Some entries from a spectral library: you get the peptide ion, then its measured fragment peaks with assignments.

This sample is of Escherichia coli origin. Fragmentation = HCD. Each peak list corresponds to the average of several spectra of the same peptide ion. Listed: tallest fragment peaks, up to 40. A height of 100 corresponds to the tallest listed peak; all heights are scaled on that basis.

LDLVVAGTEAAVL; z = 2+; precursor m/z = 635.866
101.071;12%,102.055;10% imm(E),110.072;9%,120.081;34%,129.102;27%,132.102;31% y1,136.076;14%,143.118;11%,157.133;10%,159.092;73%,
201.123;11% a2,229.118;26% b2,231.170;29% y2,233.165;13%,261.160;19%,272.176;21%,300.171;17%,325.186;9%,328.187;16% DLV internal,342.202;40% b3,
392.668;12%,412.182;9%,413.280;11% a4,427.257;11% DLVV internal,441.273;19% b4,447.239;24%,449.210;15%,483.217;11%,484.729;30%,501.225;11%,
520.721;100%,529.726;20%,540.339;12% b5,579.261;43%,582.286;11%,741.419;12%,880.473;11% b9-H2O,898.490;12% b9,951.514;9% b10-H2O,969.523;11% b10
P(correct): 0.99

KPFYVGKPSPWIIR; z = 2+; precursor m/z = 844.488
129.103;23%,136.077;4% imm(Y),175.120;19% y1,186.125;8% GK internal,201.125;10%,217.136;6% PF-CO internal,226.157;18% b2,229.120;12%,244.168;4%,245.131;17% PF internal,
311.141;6% FY internal,325.227;4%,338.189;5%,355.215;29% b3-H2O,373.226;14% b3,408.195;28% PFY internal,479.270;6%,507.264;9% PFYV internal,536.291;20% b4,607.365;7% a5,
635.359;29% b5,658.385;6% y11^2,684.425;5% y5,693.385;4%,731.919;9% y12^2,744.030;4%,771.455;4% y6,780.449;33% y13^2,780.946;35% y13^2 isotope,820.477;24% b7,
835.489;43% prec-H2O^2,835.987;52% prec-NH3^2,868.510;100% y7,996.607;12% y8,1053.627;68% y9,1152.697;32% y10,1315.763;29% y11,1462.832;18% y12,1513.877;4% b13,1559.886;10% y13
P(correct): 0.99